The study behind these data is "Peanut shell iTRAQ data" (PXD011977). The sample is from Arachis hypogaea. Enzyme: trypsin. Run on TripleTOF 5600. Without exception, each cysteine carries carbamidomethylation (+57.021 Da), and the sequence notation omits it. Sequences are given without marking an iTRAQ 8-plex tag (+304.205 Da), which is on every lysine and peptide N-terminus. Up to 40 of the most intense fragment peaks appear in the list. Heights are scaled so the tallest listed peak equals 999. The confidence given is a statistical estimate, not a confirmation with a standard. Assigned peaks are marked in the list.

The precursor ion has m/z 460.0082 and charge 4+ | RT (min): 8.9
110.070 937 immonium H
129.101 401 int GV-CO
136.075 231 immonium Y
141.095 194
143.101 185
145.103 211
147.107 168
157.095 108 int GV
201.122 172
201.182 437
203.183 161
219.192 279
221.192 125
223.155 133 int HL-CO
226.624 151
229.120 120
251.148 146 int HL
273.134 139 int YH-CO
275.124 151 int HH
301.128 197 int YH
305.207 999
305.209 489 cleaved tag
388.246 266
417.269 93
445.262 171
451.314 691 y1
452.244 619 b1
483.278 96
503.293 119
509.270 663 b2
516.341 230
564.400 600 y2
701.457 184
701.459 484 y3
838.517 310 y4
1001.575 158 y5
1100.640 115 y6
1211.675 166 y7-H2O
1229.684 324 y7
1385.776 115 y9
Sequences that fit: {"M(+15.99)GVEVYHHLK": 0.99}
Formula: C69[13C]14H133N21[15N]2O21S; Matched intensity: 62%; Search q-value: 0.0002; Precursor neutral mass: 1836.004 Da